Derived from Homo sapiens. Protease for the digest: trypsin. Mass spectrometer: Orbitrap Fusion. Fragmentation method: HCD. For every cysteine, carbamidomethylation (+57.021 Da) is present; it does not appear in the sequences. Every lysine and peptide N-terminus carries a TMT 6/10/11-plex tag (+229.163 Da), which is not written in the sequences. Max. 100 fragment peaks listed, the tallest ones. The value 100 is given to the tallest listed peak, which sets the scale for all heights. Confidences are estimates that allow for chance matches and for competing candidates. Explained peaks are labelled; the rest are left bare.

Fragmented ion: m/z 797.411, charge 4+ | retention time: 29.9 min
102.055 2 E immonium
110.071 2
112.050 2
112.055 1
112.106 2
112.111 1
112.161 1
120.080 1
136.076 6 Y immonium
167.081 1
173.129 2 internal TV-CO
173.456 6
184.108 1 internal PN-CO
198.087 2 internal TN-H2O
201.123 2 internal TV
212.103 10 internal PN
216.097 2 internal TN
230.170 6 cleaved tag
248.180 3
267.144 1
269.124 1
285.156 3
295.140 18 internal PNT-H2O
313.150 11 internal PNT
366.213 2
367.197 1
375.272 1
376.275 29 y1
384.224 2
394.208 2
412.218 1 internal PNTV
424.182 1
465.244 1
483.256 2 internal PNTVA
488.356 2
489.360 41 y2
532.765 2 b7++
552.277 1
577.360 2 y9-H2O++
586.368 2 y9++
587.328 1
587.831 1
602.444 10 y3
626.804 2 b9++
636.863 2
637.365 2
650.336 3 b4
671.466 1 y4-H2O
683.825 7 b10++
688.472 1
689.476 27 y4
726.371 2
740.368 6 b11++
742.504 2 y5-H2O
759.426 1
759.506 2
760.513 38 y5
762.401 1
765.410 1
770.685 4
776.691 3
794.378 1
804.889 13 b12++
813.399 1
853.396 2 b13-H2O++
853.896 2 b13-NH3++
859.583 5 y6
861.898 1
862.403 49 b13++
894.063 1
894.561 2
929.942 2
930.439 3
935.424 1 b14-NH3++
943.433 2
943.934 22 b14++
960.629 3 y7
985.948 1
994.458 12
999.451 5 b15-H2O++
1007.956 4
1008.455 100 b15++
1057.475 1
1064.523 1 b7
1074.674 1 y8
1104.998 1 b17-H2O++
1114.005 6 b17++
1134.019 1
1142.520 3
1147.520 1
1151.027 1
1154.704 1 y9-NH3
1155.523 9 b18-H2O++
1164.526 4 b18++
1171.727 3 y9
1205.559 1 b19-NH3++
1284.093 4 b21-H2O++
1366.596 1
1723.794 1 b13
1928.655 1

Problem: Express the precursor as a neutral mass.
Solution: By the relation M = (m/z − 1.00728) × 4, M is 3185.615 Da.

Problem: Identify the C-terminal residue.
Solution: Lysine (K).

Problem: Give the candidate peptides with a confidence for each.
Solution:
* AAYDREESTNLEDYEPNTVASLLK [99%]

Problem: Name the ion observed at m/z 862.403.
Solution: You are looking at b13++ at m/z 862.403, which corresponds to the first 13 residues (AAYDREESTNLED), charge 2+.

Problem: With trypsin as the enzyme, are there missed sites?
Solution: 1, on the C-terminal side of R5.

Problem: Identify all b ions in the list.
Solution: b4, b7, b9, b10, b11, b12, b13, b14, b15, b17 and b18.

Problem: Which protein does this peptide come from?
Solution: RalA-binding protein 1 (RALBP1, Q15311), residues 245 to 268.